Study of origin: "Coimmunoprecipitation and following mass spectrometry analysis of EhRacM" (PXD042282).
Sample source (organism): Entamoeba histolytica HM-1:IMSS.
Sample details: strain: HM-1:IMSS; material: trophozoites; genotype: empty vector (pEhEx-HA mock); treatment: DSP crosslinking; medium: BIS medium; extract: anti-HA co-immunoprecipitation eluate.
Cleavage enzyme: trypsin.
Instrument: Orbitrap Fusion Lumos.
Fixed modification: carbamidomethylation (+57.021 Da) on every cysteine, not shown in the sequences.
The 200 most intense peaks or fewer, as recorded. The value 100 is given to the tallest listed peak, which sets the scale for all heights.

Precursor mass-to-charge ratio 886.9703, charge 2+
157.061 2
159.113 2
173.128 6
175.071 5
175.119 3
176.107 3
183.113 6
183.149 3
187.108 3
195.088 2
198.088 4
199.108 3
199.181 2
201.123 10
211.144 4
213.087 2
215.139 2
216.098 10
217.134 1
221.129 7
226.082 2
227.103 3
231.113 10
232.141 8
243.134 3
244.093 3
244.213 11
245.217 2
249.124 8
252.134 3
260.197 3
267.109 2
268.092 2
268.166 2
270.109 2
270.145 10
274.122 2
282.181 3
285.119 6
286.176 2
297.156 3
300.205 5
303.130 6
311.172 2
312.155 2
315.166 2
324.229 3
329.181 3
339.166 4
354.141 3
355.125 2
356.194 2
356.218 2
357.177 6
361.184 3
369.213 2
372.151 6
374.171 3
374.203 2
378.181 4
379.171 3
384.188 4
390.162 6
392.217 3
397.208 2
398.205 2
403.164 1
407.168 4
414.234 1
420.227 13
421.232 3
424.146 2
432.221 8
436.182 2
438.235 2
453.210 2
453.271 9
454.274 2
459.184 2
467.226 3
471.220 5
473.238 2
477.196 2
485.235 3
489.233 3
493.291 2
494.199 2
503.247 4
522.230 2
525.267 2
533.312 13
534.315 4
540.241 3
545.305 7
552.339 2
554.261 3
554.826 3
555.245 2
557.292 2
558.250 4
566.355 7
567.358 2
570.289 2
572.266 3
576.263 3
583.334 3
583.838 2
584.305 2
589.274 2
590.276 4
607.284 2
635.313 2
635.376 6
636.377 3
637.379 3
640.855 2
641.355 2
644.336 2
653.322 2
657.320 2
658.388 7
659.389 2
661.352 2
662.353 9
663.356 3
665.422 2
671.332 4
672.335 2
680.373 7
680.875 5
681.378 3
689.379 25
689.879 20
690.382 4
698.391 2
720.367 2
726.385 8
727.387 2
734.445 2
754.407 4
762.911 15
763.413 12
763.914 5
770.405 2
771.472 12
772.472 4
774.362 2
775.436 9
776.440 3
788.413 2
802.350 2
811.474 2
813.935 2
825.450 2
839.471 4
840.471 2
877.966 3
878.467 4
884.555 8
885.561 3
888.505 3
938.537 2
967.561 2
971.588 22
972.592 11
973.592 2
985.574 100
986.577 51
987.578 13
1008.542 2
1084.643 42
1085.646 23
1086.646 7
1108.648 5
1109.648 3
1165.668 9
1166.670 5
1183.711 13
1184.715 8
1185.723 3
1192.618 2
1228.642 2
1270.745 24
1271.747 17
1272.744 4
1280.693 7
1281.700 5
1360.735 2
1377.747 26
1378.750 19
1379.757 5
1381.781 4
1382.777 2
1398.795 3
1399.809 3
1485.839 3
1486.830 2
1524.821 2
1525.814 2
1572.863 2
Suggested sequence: FTFPDGHSILLLAEGR
Assignment confidence: 0.99
Could also be: -
Mods: none
Elemental formula: C82H125N21O23
Monoisotopic mass: 1771.9257 Da
Precursor error: +0.2 ppm
Matched intensity: 32%
Backbone bonds with an ion: 14 of 15
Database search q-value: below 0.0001
Residues the ladder does not order: F1-T2
Peaks accounted for:
y1 +R	175.119
y2 +G	232.141
y3 +E	361.184
y4 +A	432.221
y5 +L	545.305
y6 +L	658.388
y7 +L	771.472
y8 +I	884.555
y9 +S	971.588
y10 +H	1108.648
y10(2+)	554.826
y11 +G	1165.668
y11(2+)	583.334
y12 +D	1280.693
y12(2+)	640.855
y13 +P	1377.747
y13(2+)	689.379
y14 +F	1524.821
y14(2+)	762.911
b2 +FT	249.124
b7	802.350
b11	1228.642
y6-NH3	641.355
y13-H2O(2+)	680.373
b2-H2O	231.113
b3-H2O	378.181
b12-H2O(2+)	662.353
a2	221.129
a7	774.362
precursor-H2O(2+)	877.966
internal PDG	270.109
internal PDGH	407.168
internal PDGHS	494.199
internal PDGHSI	607.284
y11(2+) isotope	583.838
y6 isotope	659.389
y13-H2O(2+) isotope	680.875
y13-H2O(2+) 2nd isotope	681.378
y13(2+) isotope	689.879
y13(2+) 2nd isotope	690.382
y14(2+) isotope	763.413
y14(2+) 2nd isotope	763.914
y7 isotope	772.472
precursor-H2O(2+) isotope	878.467
y8 isotope	885.561
y9 isotope	972.592
y9 2nd isotope	973.592
y10 isotope	1109.648
y11 isotope	1166.670
y12 isotope	1281.700
y13 isotope	1378.750
y13 2nd isotope	1379.757
y14 isotope	1525.814
Probable second peptide in the scan: LSSSQSVVPLLELCLK (2+), giving b2 201.123, y2 260.197, y3 420.227, b5 503.247, y4 533.312, b6 590.276, y6 775.436, b8 788.413, y8 985.574, y9 1084.643, y10 1183.711, y11 1270.745, y12 1398.795, y13 1485.839, y14 1572.863